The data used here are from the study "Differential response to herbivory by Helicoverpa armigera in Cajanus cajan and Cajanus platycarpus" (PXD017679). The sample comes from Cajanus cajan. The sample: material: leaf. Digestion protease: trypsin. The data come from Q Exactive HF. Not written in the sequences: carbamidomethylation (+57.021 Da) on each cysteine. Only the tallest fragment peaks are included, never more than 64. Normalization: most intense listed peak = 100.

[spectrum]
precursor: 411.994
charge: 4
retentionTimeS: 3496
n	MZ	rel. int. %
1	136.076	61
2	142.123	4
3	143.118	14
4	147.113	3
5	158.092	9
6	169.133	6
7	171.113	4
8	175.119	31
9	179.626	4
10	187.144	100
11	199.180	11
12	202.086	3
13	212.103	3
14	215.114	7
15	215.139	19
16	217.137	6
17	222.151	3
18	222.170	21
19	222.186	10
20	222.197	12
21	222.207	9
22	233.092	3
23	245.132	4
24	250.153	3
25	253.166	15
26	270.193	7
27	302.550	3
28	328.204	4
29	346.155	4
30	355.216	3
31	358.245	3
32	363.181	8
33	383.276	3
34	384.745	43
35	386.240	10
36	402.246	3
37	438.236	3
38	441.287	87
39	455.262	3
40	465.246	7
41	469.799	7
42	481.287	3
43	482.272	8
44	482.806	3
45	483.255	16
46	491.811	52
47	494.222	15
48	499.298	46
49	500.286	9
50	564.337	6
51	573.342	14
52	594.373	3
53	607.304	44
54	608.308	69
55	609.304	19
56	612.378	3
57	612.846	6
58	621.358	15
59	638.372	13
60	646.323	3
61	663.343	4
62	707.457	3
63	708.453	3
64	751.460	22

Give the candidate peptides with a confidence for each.
  KSGINYTIIRPGGLR [99%]

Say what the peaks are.
internal TI-CO: 187.14
y8 2+: 441.29
imm. Y: 136.08
y9 2+: 491.81
y5: 499.30
y7 2+: 384.75
y1: 175.12
y7-NH3: 751.46
internal TI: 215.14
b5-NH3: 483.26
y11-H2O 2+: 621.36
internal GI-CO: 143.12
y10 2+: 573.34
y6-NH3: 638.37
b4: 386.24
y1-NH3: 158.09
b5: 500.29
b5-H2O: 482.27
y2-H2O: 270.19
y10-H2O 2+: 564.34
y6 2+: 328.20
internal GI: 171.11
b6: 663.34
y9-H2O 2+: 482.81
internal IIR: 383.28
b6-NH3: 646.32
y5 2+: 250.15
a4: 358.25
y4: 402.25
internal PGG: 212.10

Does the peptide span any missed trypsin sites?
Cleavage did not occur after K1; the total is 1.

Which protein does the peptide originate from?
NAD(P)-binding domain-containing protein (KK1_028635, A0A151S4C2), residues 210 to 224.

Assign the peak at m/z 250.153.
The ion y5 2+ accounts for m/z 250.153: the last 5 residues (PGGLR), charge 2+.

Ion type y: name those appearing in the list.
y1, y4, y5, y6, y7, y8, y9 and y10.